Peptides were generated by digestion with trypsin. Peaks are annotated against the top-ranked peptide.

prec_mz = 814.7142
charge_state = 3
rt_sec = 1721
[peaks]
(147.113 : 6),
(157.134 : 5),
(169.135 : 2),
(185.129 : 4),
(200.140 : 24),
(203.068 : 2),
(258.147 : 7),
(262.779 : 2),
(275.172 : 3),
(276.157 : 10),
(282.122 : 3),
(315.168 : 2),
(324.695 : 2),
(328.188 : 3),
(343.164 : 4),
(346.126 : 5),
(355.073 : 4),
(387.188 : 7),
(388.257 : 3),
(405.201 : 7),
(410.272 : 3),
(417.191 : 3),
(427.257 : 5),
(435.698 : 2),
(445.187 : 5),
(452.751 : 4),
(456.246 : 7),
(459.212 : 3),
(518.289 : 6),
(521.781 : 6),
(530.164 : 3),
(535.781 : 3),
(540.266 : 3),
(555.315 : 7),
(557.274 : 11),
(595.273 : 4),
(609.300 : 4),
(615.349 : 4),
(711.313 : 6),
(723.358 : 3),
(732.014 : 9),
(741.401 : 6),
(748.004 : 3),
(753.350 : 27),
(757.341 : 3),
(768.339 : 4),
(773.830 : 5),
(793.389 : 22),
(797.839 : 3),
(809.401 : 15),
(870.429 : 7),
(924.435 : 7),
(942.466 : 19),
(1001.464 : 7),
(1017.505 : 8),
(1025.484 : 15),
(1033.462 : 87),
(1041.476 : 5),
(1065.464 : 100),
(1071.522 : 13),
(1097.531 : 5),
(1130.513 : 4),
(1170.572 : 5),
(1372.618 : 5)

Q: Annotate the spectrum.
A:
ion	m/z
y1 +K	147.113
y2 +E	276.157
y3 +E	405.201
y4 +I	518.289
y7 +GSF	809.401
y8 +D	924.435
y9 +T	1025.484
y12 +M[+15.9949]EA	1372.618
y13++ +Y	768.339
y18++	1065.464
y19+++ +K	753.350
b2 +IA	185.129
b4 +KP	410.272
b9++	535.781
b10++ +M[+15.9949]	609.300
y2-H2O	258.147
y3-H2O	387.188
y18-CH4SO++	1033.462
a2	157.134
precursor-CH4SO+++	793.389
int PVM[+15.9949]NH	595.273

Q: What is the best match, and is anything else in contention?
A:
1. IAKPVM[+15.9949]NHYM[+15.9949]EATDGSFIEEK	firm